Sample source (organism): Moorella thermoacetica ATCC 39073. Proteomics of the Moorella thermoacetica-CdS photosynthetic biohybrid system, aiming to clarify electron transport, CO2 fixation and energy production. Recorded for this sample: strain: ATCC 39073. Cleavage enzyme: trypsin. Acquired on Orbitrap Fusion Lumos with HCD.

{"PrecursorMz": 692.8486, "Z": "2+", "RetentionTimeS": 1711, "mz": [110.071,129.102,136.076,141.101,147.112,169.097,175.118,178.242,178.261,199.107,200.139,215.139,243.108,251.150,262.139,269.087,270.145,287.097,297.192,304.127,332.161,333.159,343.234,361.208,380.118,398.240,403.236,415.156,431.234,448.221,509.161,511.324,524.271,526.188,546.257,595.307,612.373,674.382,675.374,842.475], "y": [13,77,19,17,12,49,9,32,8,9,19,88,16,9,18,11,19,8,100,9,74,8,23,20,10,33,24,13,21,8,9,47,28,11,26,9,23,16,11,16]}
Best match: GDNQQMVTPAKPV [near certain]
Mods: none; Molecular formula: C58H97N17O20S; Calculated mass: 1383.6816 Da; Precursor error: +0.7 ppm; Bond coverage: 7 of 12; Neutral mass: 1383.683 Da; Cleavage: one end was not made by the enzyme
Labelled peaks: 215.139 = y2, 269.087 = b3-18, 270.145 = int TPA, 287.097 = b3, 297.192 = int PAK, 332.161 = int MVT, 343.234 = y3, 398.240 = int TPAK, 415.156 = b4, 511.324 = y5, 526.188 = b5-17, 612.373 = y6, 842.475 = y8